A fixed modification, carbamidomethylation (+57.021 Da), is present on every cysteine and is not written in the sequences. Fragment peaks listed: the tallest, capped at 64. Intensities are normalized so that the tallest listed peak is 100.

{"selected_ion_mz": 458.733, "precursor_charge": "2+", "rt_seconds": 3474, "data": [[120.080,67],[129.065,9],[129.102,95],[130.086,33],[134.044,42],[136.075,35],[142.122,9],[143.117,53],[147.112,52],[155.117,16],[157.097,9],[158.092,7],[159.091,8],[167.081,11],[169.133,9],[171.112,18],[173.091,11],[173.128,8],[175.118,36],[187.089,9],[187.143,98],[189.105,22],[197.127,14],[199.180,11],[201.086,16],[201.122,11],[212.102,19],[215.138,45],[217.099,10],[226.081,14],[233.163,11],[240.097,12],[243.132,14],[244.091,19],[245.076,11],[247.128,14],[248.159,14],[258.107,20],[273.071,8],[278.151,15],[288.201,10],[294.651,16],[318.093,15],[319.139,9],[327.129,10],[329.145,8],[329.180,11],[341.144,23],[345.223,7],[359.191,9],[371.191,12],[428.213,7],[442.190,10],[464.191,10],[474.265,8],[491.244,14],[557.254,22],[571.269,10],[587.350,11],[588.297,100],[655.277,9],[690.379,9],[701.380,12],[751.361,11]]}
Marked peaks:
134.044 y_1 +D
247.128 y_2 +L
171.112 b_2 +VA
428.213 b_4 +EQ
557.254 b_5 +E
143.117 a_2
Putative IDs:
#1 VAEQELLD	70%

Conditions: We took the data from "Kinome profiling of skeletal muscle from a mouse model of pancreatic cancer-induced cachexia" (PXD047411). Sample source (organism): Mus musculus. Experimental condition: strain: C57BL/6J; material: quadriceps muscle; extract: multiplexed kinase inhibitor bead enrichment. The protease used was trypsin. Instrument: Q Exactive HF, HCD.